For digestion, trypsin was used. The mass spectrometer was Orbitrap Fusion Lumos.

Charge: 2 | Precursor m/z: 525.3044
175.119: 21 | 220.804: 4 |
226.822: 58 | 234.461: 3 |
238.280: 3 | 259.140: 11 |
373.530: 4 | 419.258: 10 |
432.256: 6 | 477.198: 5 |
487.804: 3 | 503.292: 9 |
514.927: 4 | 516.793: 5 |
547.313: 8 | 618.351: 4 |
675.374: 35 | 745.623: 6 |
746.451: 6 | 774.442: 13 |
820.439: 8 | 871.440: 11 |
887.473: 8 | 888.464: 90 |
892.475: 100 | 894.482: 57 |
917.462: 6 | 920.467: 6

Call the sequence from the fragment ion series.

The neutral mass is 1048.594 Da for the 2+ precursor at m/z 525.3044.

y series, read from the C-terminus, starting from water plus a proton (19.018):
y1 175.119: +156.101 = R
y 432.256: +257.137 = a gap (could be R + T, in either order)
y 503.292: +71.036 = A
Gap between the last y ion and the whole peptide (MH+): 546.31 = a gap (could be N + Q, after taking off the terminal +304.21, in either order)

b ions, from the N-terminus, starting at a proton (1.007):
b1 419.258: +418.251 = N with the terminal +304.21
b2 547.313: +128.055 = Q
b3 618.351: +71.038 = A
b4 675.374: +57.023 = G
b5 774.442: +99.068 = V
(MH+ - H2O) less the final b ion: 257.15 = a gap (could be R + T, in either order)

Between the cleavages of b 774.442 and y 175.119, by the precursor mass: 101.05 = T

Peptide: [TMTpro]-NQAGVTR | calculated mass: 1048.595 Da.

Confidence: high
Identified fragments: 175.119 -> y1 | 259.140 -> y2-NH3 | 419.258 -> b1 | 432.256 -> y4 | 503.292 -> y5 | 516.793 -> precursor-NH3++ | 547.313 -> b2 | 618.351 -> b3 | 675.374 -> b4 | 746.451 -> a5 | 774.442 -> b5